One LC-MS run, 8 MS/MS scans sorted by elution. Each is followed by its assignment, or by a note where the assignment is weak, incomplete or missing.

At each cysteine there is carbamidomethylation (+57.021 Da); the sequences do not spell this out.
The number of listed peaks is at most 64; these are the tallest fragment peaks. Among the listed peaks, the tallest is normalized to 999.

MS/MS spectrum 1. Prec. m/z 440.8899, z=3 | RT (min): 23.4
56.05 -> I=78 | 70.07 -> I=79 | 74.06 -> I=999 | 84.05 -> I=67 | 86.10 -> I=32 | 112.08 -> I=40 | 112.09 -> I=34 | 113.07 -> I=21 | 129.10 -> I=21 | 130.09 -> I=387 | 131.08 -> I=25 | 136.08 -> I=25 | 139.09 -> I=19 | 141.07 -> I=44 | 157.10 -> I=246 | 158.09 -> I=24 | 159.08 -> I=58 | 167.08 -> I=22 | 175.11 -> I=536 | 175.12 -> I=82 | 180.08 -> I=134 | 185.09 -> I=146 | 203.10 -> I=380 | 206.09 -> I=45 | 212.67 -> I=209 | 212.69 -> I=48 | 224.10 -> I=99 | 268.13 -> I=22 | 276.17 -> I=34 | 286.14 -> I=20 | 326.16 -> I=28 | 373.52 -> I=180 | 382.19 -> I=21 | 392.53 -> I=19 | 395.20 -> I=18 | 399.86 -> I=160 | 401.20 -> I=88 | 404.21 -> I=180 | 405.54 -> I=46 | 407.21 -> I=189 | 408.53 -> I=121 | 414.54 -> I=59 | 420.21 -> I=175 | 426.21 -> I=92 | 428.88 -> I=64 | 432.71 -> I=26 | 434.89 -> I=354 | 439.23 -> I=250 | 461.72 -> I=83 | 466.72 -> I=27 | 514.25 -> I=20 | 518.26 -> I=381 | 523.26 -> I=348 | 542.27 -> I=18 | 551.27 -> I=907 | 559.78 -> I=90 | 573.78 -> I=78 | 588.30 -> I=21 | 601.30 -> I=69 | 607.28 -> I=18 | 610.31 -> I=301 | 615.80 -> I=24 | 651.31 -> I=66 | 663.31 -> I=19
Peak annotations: none made
Best candidate: not identified

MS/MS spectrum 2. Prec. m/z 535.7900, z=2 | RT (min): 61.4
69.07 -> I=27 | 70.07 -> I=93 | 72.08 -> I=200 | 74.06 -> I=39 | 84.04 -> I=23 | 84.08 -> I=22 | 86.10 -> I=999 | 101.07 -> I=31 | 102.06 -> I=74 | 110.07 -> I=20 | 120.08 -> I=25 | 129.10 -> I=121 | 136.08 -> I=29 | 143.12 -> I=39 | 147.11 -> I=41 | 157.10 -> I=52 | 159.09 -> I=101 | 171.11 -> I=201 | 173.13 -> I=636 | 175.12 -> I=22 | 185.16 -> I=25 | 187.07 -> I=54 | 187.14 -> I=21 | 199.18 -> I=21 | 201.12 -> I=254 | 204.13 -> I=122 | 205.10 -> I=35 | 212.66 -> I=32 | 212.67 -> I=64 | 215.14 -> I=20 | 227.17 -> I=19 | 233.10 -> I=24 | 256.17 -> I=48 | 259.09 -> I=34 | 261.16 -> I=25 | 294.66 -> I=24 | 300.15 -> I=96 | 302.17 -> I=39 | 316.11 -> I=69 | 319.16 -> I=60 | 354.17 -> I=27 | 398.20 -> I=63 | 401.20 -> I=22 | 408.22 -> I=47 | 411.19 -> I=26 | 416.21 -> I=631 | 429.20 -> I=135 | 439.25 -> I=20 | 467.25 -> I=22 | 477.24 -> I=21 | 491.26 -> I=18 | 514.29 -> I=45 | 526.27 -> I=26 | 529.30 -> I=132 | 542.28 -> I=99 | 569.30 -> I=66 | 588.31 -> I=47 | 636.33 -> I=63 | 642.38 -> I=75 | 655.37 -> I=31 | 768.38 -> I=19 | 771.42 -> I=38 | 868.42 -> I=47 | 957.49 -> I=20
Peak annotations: 70.07 is immonium P, 72.08 is immonium V, 84.04 is immonium E-H2O, 84.08 is immonium K-NH3, 86.10 is immonium L/I, 102.06 is immonium E, 129.10 is y1-H2O, 147.11 is y1, 300.15 is b3, 316.11 is int ADE, 401.20 is a4, 411.19 is b4-H2O, 429.20 is b4, 642.38 is y6, 771.42 is y7, 957.49 is y9
Best candidate: LADEVPEAVK (50%); alternatively none of these (50%)
Another precursor seems to contribute: TVTMVEFGGK [z=2] - 201.12 is b2, 204.13 is y2, 261.16 is y3, 302.17 is b3, 408.22 is y4, 636.33 is y6, 868.42 is y8

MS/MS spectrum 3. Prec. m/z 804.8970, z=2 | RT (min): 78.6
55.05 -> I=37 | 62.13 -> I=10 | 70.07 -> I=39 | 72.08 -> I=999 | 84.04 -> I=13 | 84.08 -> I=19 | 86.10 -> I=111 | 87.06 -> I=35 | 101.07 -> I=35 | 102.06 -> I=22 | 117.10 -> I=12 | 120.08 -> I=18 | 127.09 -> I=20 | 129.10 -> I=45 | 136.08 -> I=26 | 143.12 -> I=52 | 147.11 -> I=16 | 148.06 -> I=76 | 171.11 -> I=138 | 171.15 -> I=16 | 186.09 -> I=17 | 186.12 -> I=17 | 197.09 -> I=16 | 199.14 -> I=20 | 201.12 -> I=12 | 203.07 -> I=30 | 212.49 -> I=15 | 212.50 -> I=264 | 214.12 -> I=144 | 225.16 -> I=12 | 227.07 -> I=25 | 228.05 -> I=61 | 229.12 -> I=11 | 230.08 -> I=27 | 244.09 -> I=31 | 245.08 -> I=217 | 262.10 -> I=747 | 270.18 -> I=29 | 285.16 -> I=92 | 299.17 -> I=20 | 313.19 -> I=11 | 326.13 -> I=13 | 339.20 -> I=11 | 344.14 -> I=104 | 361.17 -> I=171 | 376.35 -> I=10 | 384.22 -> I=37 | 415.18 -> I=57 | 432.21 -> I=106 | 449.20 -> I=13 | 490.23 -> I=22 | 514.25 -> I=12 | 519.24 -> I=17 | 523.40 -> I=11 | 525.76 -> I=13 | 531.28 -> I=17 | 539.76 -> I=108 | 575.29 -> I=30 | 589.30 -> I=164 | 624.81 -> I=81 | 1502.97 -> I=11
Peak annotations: none made
Best candidate: no confident match

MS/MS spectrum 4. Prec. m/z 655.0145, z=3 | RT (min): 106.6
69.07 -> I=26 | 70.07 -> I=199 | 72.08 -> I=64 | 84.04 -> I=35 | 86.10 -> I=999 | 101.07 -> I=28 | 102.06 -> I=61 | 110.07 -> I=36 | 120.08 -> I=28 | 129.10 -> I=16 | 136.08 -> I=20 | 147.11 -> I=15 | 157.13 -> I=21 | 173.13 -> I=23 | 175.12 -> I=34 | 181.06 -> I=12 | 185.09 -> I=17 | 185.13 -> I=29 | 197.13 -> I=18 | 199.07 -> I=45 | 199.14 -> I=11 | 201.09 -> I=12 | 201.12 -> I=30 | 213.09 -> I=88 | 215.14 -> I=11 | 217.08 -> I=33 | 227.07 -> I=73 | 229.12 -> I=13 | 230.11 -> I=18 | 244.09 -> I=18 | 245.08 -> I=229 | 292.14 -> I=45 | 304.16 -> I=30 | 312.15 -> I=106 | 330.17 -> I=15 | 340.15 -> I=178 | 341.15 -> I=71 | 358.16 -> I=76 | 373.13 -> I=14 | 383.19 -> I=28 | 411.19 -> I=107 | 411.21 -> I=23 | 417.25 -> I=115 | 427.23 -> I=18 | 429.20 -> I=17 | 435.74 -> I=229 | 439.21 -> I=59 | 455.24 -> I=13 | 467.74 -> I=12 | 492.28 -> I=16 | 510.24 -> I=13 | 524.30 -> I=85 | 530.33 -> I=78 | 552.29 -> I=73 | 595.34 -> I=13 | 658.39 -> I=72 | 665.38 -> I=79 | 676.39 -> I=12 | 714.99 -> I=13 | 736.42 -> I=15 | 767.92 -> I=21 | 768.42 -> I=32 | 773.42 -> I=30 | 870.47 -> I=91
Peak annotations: none made
Best candidate: unknown

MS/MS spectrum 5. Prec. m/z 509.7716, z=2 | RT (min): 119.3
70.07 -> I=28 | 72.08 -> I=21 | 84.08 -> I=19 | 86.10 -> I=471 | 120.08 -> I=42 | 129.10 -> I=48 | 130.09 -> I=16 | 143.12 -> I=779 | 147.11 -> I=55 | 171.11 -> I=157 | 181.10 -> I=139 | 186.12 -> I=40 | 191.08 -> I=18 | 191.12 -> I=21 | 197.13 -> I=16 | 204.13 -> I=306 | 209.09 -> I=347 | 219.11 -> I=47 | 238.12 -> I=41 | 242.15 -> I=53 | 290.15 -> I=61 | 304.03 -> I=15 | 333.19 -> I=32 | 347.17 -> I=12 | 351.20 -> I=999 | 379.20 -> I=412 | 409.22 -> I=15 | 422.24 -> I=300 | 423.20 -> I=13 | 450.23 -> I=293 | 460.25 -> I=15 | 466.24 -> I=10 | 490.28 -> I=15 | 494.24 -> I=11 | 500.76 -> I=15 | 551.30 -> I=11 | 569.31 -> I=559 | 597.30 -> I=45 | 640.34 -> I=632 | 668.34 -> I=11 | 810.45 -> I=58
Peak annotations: none made
Best candidate: not identified

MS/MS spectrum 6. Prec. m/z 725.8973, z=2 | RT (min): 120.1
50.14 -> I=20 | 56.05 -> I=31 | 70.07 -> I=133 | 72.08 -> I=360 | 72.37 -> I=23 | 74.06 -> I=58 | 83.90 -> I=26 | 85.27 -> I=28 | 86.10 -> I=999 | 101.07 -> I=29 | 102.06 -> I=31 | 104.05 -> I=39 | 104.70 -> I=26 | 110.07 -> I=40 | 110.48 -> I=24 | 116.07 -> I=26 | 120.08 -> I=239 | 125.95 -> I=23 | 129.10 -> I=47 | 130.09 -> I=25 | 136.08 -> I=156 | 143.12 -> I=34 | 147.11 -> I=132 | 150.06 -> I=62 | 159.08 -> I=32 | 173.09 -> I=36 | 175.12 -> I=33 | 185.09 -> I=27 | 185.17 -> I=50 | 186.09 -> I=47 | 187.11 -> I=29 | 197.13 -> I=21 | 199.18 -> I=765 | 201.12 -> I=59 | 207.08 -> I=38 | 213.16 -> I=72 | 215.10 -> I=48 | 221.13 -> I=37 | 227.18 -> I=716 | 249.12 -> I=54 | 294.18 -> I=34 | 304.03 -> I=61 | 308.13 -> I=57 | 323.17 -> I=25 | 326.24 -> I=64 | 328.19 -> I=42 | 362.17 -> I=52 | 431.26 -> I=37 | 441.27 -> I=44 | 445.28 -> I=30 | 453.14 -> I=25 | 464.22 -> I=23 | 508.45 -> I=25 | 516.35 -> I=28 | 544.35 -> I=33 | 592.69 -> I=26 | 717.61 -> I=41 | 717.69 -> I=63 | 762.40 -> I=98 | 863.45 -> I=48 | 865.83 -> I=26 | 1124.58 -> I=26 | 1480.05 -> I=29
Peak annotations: none made
Best candidate: unidentified

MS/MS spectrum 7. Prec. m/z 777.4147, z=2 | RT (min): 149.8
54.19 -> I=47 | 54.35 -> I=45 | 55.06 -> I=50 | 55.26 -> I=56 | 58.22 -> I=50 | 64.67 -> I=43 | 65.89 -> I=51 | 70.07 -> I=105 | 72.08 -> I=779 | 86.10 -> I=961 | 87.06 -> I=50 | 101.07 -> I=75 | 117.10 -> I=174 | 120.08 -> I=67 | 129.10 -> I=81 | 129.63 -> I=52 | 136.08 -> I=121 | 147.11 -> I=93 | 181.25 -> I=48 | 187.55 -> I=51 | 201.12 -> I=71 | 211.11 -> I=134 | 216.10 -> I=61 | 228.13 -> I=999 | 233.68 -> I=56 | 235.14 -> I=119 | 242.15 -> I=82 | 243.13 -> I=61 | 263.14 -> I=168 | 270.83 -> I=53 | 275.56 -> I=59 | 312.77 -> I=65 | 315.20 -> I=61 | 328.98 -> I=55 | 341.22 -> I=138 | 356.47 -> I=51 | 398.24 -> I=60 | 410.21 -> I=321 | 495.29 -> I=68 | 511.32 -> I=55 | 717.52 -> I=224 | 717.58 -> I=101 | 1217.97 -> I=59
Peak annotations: none made
Best candidate: unassigned

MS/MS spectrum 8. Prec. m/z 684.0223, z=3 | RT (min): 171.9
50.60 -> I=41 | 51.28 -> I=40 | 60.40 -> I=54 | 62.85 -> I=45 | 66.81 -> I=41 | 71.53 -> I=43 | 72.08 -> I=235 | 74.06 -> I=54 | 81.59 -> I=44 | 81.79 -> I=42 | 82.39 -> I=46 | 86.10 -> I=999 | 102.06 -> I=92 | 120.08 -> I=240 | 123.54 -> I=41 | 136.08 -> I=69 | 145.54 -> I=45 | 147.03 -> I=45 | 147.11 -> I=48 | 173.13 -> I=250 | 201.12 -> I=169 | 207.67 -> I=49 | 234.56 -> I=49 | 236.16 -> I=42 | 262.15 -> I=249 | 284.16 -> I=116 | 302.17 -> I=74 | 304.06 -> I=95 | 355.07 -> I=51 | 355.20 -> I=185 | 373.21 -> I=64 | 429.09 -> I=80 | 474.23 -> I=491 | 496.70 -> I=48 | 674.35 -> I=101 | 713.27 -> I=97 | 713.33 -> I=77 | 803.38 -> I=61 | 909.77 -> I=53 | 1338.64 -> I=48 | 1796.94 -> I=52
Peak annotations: none made
Best candidate: no confident match

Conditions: Source organism: Cryptococcus neoformans VNI. The study asks how combined iron and copper exposure changes the cytoplasmic proteome of two clinical isolates of Cryptococcus neoformans var. grubii VNI with high and low pathogenicity. Each isolate was grown in minimal medium with or without 50 µM iron plus 500 µM copper, in four biological replicates, and the conditions were compared by label-free quantitative proteomics. Recorded for this sample: strain: clinical isolate 2807 (VNI); material: cytoplasmic protein extract of yeast cells; medium: minimal medium. Digestion enzyme: trypsin. Measured on Q Exactive HF.